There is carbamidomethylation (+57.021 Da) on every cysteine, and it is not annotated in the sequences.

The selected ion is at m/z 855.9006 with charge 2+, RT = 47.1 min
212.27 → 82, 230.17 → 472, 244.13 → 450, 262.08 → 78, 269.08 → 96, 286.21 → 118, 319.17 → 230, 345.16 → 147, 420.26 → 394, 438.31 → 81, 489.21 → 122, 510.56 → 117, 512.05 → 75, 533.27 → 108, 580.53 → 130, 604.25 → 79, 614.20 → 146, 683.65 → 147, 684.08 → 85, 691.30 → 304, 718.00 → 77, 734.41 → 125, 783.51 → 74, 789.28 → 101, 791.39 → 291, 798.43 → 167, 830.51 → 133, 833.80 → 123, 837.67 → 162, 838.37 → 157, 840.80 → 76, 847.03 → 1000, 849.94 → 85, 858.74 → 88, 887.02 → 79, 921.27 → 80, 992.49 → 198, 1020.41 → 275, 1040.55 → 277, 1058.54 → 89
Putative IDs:
1. ERCPACFVGTITGDK (0.99)
Mods: only the fixed ones
Calculated mass: 1709.7865 Da
Precursor error: +0.1 ppm
Share of listed intensity explained: 50%
Bonds covered: 9 of 14
Protein match: Phosphoribosylformylglycinamidine synthase (Pfas, Q5SUR0)
Protein's organism: Mus musculus
Measured neutral mass: 1709.787 Da
Fragment assignments: 262.08 [y2], 319.17 [y3], 420.26 [y4], 533.27 [y5], 691.30 [y7], 791.39 [y14 2+], 286.21 [b2], 614.20 [b5], 921.27 [b7], 1020.41 [b8], 244.13 [y2-H2O], 269.08 [b2-NH3], 847.03 [precursor-H2O 2+]

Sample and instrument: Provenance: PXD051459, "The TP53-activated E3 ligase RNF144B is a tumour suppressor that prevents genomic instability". The sample was taken from Mus musculus. The study asks which proteins the TP53 target E3 ubiquitin ligase RNF144B controls during suppression of transformation. Oncogene-expressing (E1A and HRas G12V) mouse embryonic fibroblasts carrying a control shRNA against Renilla luciferase or an shRNA against Rnf144b were compared by label-free steady-state proteomics in three biological replicates each. Digestion: trypsin. How were the spectra acquired? On Orbitrap Eclipse, using HCD. Low-resolution MS/MS; allow 0.5 m/z on fragment masses.